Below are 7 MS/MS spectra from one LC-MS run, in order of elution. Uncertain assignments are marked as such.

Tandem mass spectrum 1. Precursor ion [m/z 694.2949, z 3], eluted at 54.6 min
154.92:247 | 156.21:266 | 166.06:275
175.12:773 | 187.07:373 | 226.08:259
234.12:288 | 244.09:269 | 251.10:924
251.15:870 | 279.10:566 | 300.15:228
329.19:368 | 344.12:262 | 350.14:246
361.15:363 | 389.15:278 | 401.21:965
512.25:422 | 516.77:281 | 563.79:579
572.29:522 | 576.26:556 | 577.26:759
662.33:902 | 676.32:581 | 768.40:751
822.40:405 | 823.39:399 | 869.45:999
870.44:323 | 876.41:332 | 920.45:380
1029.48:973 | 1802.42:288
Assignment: ENYGELADC[+57.0215]C[+57.0215]TKQE[-18.0106]PER (0.35)
Observed mass: 2079.863 Da
Assignments:
175.12 y1
401.21 y3
512.25 y4
768.40 y6
869.45 y7
1029.48 y8
244.09 b2
226.08 b2-H2O
389.15 b3-H2O
350.14 int(YGE)

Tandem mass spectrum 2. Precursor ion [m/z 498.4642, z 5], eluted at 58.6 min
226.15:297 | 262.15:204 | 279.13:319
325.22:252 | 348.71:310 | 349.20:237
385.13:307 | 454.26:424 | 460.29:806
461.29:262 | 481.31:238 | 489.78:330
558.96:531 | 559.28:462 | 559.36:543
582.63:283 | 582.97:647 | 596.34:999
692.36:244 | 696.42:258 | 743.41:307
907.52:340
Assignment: KPVK[+27.9949]DFASC[+57.0215]HLAQAPNHVVVSR (0.85)
Modified residues: formylation on K4 and carbamidomethylation on C9 | Backbone bonds with an ion: 12 of 21 | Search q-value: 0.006 | Observed mass: 2487.285 Da
Assignments:
262.15 y2
460.29 y4
559.36 y5
696.42 y6
348.71 y6^2
907.52 y8
454.26 y8^2
489.78 y9^2
558.96 y15^3
582.63 y16^3
226.15 b2
325.22 b3
481.31 b4
596.34 b5
743.41 b6
385.13 int(SC[+57.0215]H)

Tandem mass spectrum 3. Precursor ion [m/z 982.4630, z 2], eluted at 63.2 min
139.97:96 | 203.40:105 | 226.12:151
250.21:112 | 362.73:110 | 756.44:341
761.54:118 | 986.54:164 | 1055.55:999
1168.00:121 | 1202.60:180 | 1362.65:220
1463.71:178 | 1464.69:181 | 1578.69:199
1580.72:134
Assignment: AADKDTC[+57.0215]FS[-18.0106]TEGPNLVTR (0.35)
Observed mass: 1962.911 Da
Assignments:
756.44 y7
986.54 y9
1055.55 y10
1202.60 y11
1362.65 y12
1463.71 y13

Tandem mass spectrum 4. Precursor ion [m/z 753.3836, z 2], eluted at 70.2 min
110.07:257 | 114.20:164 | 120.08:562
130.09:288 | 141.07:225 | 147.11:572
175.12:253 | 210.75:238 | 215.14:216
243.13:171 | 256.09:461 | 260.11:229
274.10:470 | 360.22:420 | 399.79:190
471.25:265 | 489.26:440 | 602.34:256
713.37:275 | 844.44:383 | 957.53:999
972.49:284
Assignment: GTDFQLNQLEGK[+27.9949]K (0.90)
Modified residues: formylation on K12 | Backbone bonds with an ion: 7 of 12 | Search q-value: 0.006 | Observed mass: 1504.753 Da
Assignments:
147.11 y1
360.22 y3
489.26 y4
602.34 y5
844.44 y7
957.53 y8
274.10 b3
130.09 y1-NH3
471.25 y4-H2O
713.37 y6-NH3
141.07 b2-H2O
256.09 b3-H2O
215.14 int(LE-CO)
243.13 int(LE)
120.08 imm(F)

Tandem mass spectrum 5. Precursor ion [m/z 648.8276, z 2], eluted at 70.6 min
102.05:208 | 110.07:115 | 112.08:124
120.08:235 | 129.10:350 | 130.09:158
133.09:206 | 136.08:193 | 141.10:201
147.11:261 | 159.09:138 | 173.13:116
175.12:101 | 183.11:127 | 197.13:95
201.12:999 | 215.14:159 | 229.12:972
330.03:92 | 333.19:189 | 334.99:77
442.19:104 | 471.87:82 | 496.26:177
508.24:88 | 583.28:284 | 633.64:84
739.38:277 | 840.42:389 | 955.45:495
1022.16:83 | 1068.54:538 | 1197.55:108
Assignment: VELDTK[+27.9949]SYWK (0.90)
Modified residues: formylation on K6 | Backbone bonds with an ion: 8 of 9 | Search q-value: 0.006 | Observed mass: 1295.641 Da
Assignments:
147.11 y1
333.19 y2
496.26 y3
583.28 y4
739.38 y5
840.42 y6
955.45 y7
1068.54 y8
229.12 b2
129.10 y1-H2O
130.09 y1-NH3
201.12 a2
102.05 imm(E)
136.08 imm(Y)
159.09 imm(W)

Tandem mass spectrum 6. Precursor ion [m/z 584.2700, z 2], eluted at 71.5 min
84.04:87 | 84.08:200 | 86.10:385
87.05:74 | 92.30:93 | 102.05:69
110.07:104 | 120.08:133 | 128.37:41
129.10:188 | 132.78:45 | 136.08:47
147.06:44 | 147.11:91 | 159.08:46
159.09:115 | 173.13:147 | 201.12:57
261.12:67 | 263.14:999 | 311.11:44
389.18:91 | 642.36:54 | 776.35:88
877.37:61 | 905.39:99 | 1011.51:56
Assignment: KTSEGSWEPF (0.55)
Observed mass: 1166.525 Da
Assignments:
263.14 y2
776.35 b7
905.39 b8
84.04 imm(E-H2O)
84.08 imm(K-NH3)
102.05 imm(E)
120.08 imm(F)
159.09 imm(W)

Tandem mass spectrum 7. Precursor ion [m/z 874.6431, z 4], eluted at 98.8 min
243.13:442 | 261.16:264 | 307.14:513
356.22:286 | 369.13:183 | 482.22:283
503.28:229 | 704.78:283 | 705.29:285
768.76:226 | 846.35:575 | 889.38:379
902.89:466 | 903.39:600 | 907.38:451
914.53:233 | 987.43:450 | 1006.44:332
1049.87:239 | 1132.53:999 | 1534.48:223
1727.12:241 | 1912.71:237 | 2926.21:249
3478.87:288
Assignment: AHC[+57.0215]LS[-18.0106]EVEHDTM[+15.9949]PADLPAIAADFVEDQEVC[+57.0215]K (0.15); or AHC[+57.0215]LSEVEHDT[-18.0106]M[+15.9949]PADLPAIAADFVEDQEVC[+57.0215]K (0.05); or AHC[+57.0215]LSE[-18.0106]VEHDTM[+15.9949]PADLPAIAADFVEDQEVC[+57.0215]K (0.05); or AHC[+57.0215]LSEVE[-18.0106]HDTM[+15.9949]PADLPAIAADFVEDQEVC[+57.0215]K (0.05)
The site of the modification is ambiguous.
Observed mass: 3494.543 Da
Assignments for the first candidate:
307.14 y2
907.38 y7
1006.44 y8
369.13 b3
482.22 b4
704.78 b12^2
846.35 b15^2
902.89 b16^2
889.38 y7-H2O
903.39 b16^2 isotope

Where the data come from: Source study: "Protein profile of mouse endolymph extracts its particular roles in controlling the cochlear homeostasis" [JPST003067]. Sampled organism(s): Mus musculus. Conditions of this sample: strain: C57BL/6J. The sample was digested using trypsin. Spectra from Q Exactive.